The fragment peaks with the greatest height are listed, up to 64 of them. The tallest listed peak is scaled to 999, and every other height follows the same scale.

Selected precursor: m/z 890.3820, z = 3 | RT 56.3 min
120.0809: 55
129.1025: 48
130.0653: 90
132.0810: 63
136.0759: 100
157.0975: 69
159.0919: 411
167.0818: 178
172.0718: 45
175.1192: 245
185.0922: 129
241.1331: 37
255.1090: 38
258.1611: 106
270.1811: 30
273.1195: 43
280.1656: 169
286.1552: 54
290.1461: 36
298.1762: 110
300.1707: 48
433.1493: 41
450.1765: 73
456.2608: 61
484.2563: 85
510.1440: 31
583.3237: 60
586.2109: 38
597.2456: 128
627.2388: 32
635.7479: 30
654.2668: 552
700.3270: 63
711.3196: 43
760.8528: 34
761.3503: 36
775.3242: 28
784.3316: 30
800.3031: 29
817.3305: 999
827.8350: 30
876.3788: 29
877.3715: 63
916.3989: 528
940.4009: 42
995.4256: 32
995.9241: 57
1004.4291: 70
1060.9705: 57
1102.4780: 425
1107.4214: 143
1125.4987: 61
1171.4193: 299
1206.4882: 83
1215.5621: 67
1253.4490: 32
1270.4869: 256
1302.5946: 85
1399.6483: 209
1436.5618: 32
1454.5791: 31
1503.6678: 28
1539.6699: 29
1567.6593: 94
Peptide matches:
1. GNTM[Oxidation]EIQEDDVPSLWVYGFC[Carbamidomethyl]DR with a sodium ion in place of a proton (+21.982 Da) (unlocalised) [high]
Measured neutral mass: 2668.124 Da
Annotated peaks:
120.0809: 55 F immonium
129.1025: 48 n/a
130.0653: 90 n/a
132.0810: 63 n/a
136.0759: 100 Y immonium
157.0975: 69 int(PS-CO)
159.0919: 411 W immonium
167.0818: 178 int(PS-H2O)
172.0718: 45 b2
175.1192: 245 y1
185.0922: 129 int(PS)
241.1331: 37 n/a
255.1090: 38 b3-H2O
258.1611: 106 int(WV-CO)
270.1811: 30 n/a
273.1195: 43 b3
280.1656: 169 int(PSL-H2O)
286.1552: 54 int(WV)
290.1461: 36 y2
298.1762: 110 int(PSL)
300.1707: 48 int(LW)
433.1493: 41 y3-NH3
450.1765: 73 y3
456.2608: 61 n/a
484.2563: 85 int(PSLW)
510.1440: 31 int(QED[Cation:Na]D)
583.3237: 60 int(PSLWV)
586.2109: 38 n/a
597.2456: 128 y4
627.2388: 32 n/a
635.7479: 30 n/a
654.2668: 552 y5
700.3270: 63 y11++
711.3196: 43 n/a
760.8528: 34 n/a
761.3503: 36 n/a
775.3242: 28 n/a
784.3316: 30 n/a
800.3031: 29 y6-NH3
817.3305: 999 y6
827.8350: 30 n/a
876.3788: 29 n/a
877.3715: 63 n/a
916.3989: 528 y7
940.4009: 42 y15++
995.4256: 32 y16-H2O++
995.9241: 57 y16-NH3++
1004.4291: 70 y16++
1060.9705: 57 y17++
1102.4780: 425 y8
1107.4214: 143 b10-CH4SO
1125.4987: 61 y18++
1171.4193: 299 b10
1206.4882: 83 b11-CH4SO
1215.5621: 67 y9
1253.4490: 32 n/a
1270.4869: 256 b11
1302.5946: 85 y10
1399.6483: 209 y11
1436.5618: 32 b13-H2O
1454.5791: 31 b13
1503.6678: 28 b14-CH4SO
1539.6699: 29 a14
1567.6593: 94 b14

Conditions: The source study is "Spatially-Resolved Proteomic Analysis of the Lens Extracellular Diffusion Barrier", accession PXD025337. Taxonomy: Bos taurus. The sample: material: lens cortex (laser capture microdissected). Protein digestion was performed with trypsin. The instrument was Q Exactive Plus, and the fragmentation method was HCD.